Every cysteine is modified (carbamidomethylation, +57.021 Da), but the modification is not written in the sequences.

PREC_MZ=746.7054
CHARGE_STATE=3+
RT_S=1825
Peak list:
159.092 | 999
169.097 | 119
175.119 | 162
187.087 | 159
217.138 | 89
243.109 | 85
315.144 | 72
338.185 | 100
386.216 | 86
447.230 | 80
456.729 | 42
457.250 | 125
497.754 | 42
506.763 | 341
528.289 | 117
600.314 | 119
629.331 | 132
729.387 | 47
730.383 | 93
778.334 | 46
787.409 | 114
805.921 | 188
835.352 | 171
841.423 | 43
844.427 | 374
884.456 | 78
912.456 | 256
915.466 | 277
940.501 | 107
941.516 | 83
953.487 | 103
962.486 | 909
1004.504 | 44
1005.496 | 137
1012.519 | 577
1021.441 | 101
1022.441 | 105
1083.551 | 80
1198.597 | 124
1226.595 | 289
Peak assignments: 175.119 is y1 | 386.216 is y4 | 457.250 is y5 | 528.289 is y6 | 629.331 is y7 | 730.383 is y8 | 787.409 is y9 | 844.427 is y10 | 915.466 is y11 | 1012.519 is y12 | 506.763 is y12++ | 1083.551 is y13 | 805.921 is y19++ | 962.486 is y22++ | 315.144 is b3 | 1226.595 is b13 | 497.754 is y12-H2O++ | 953.487 is y22-H2O++ | 1198.597 is a13 | 169.097 is int AP | 159.092 is immonium W
Match: GAWPTDGRGGTVAPAGGTTAAGPGR 99%
PTMs: none
Formula: C94H148N32O32
Theoretical neutral mass: 2237.0937 Da
From protein: Transglycosylase SLT domain-containing protein (FRAAL0495, Q0RTD1)
Taxon: Frankia alni
Observed mass: 2237.094 Da
Stretches of unproven order: G1-W3, P4-D6, G7-V12, G22-G24

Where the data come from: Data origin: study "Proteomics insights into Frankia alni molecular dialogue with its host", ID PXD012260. Sampled organism(s): Frankia alni ACN14a. Experimental condition: strain: ACN14a. Proteins were proteolysed with trypsin. MS/MS acquired on Q Exactive.